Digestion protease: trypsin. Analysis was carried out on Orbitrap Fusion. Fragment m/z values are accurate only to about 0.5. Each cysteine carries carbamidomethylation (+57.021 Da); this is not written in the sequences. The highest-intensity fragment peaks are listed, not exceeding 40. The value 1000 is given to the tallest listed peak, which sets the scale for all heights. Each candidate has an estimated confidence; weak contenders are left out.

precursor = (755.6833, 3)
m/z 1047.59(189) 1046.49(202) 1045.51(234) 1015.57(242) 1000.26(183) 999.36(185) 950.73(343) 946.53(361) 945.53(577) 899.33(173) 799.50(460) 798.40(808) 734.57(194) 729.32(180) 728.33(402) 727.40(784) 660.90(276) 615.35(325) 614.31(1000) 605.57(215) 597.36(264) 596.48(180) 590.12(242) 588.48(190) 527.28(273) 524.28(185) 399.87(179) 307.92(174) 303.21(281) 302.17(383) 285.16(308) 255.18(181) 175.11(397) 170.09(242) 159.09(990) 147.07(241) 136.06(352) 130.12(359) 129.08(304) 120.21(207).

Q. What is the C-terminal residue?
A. Arginine [R].

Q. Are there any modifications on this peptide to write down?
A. Yes. Present: oxidation on M8.

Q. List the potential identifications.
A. WDISREEM[Oxidation]EQFALSSHQR - 99%

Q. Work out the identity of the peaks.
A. immonium F at 120.21, immonium W at 159.09, y1 at 175.11, y2-H2O at 285.16, b2 at 302.17, y2 at 303.21, y5++ at 307.92, y7++ at 399.87, y4 at 527.28, y5 at 614.31, y5 13C at 615.35, b10++ at 660.90, y6 at 727.40, y6 13C at 728.33, b11++ at 734.57, y7 at 798.40, y7 13C at 799.50, b7-NH3 at 899.33, y8 at 945.53, y8 13C at 946.53, b8-H2O at 1045.51

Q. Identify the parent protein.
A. Acetyl-CoA acetyltransferase (MSMEG_6008, A0R4Z5), residues 168 to 185.